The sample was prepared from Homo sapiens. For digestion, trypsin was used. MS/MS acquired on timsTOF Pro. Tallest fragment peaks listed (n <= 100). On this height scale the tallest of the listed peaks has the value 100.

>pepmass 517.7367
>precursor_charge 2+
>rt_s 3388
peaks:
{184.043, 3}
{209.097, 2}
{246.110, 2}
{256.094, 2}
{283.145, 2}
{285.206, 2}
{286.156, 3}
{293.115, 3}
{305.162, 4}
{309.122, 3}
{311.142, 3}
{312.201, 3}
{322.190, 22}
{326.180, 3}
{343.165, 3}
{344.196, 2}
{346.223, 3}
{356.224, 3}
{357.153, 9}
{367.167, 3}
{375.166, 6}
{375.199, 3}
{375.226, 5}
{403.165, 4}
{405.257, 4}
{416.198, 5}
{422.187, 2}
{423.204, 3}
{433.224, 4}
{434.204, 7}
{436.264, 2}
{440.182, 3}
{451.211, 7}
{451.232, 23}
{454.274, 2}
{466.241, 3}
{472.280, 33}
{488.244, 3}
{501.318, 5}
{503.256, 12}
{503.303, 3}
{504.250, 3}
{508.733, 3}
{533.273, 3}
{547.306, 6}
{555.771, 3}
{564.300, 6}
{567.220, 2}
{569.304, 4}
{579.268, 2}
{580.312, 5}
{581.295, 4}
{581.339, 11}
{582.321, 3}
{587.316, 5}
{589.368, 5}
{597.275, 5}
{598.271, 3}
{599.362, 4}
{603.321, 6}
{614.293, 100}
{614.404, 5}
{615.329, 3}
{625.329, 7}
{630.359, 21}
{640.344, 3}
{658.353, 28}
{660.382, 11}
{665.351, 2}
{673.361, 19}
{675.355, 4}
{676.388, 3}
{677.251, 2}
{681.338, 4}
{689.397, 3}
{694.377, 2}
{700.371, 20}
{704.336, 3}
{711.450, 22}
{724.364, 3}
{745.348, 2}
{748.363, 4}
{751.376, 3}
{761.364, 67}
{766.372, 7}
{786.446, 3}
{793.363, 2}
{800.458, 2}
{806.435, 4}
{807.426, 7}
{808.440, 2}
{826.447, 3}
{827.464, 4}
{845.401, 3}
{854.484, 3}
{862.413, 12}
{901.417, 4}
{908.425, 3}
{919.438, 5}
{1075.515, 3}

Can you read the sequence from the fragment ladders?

For precursor m/z 517.7367 and charge 2+: neutral mass 1033.459 Da.

y ions: C-terminus first, starting mass water plus a proton (19.018):
y2 322.190: +303.172 = a gap that fits F + R (order open)
y3 451.232: +129.042 = E
y4 614.293: +163.061 = Y
y5 761.364: +147.071 = F
y6 862.413: +101.049 = T
y7 919.438: +57.025 = G
Subtracting the last y ion from MH+: 115.03 = D

These singly charged ions give only part of the sequence: DGTFYE<gap 303.172>.

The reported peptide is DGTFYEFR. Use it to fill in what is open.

303.172: FR, 303.170 by calculation
Its calculated mass is 1033.451 Da, and the precursor gives 1033.459.

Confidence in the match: secure, 99%
Peak labels: 322.190 [y2+] | 451.232 [y3+] | 614.293 [y4+] | 761.364 [y5+] | 862.413 [y6+] | 919.438 [y7+] | 305.162 [y2-NH3+] | 433.224 [y3-H2O+] | 434.204 [y3-NH3+] | 597.275 [y4-NH3+] | 901.417 [y7-H2O+] | 451.211 [y7-H2O++] | 256.094 [b3-H2O+] | 403.165 [b4-H2O+] | 246.110 [a3+] | 508.733 [precursor-H2O++] | 440.182 [internal-FYE]